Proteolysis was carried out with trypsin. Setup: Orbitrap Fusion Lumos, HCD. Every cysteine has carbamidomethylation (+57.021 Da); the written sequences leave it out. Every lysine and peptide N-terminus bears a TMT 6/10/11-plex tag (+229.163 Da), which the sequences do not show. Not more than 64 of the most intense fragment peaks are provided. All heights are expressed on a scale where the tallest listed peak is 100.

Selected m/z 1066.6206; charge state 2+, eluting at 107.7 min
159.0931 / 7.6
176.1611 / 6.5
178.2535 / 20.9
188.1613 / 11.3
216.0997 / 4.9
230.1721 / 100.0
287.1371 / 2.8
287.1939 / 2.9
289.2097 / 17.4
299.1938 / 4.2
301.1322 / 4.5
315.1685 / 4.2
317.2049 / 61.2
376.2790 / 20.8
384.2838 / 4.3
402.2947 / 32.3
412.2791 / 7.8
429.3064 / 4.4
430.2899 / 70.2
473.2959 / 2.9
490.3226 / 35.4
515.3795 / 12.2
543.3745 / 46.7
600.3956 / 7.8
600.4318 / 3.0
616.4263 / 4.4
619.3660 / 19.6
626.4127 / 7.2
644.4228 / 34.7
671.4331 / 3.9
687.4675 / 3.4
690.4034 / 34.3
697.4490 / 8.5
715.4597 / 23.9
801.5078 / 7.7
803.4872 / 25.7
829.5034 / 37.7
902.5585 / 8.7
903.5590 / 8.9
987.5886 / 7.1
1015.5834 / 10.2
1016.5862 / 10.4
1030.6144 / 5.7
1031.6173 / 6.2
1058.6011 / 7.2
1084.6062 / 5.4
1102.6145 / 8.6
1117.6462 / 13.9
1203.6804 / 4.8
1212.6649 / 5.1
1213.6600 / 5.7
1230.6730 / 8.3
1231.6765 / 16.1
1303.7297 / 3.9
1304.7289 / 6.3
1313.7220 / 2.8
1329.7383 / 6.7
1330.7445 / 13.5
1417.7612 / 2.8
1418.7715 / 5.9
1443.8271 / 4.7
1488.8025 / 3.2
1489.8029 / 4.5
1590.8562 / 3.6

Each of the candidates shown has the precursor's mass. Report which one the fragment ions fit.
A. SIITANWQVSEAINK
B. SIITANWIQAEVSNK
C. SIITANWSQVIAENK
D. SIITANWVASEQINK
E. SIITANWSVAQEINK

C, SIITANWSQVIAENK. Counting the matched b and y ions gives 15 for A, 13 for B, 21 for C, 13 for D and 15 for E.

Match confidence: near certain
Marked peaks:
* 159.0931 = immonium W
* 216.0997 = int. SQ
* 230.1721 = intact tag
* 287.1371 = int. TAN
* 289.2097 = a1
* 301.1322 = int. NW
* 315.1685 = int. SQV
* 317.2049 = b1
* 376.2790 = y1
* 402.2947 = a2
* 412.2791 = b2-H2O
* 430.2899 = b2
* 473.2959 = y2-NH3
* 490.3226 = y2
* 515.3795 = a3
* 543.3745 = b3
* 616.4263 = a4
* 619.3660 = y3
* 626.4127 = b4-H2O
* 644.4228 = b4
* 687.4675 = a5
* 690.4034 = y4
* 697.4490 = b5-H2O
* 715.4597 = b5
* 801.5078 = a6
* 803.4872 = y5
* 829.5034 = b6
* 902.5585 = y6
* 903.5590 = y6 M+1
* 987.5886 = a7
* 1015.5834 = b7
* 1016.5862 = b7 M+1
* 1030.6144 = y7
* 1031.6173 = y7 M+1
* 1084.6062 = b8-H2O
* 1102.6145 = b8
* 1117.6462 = y8
* 1212.6649 = b9-H2O
* 1213.6600 = b9-NH3
* 1230.6730 = b9
* 1303.7297 = y9
* 1304.7289 = y9 M+1
* 1329.7383 = b10
* 1417.7612 = y10
* 1488.8025 = y11
* 1489.8029 = y11 M+1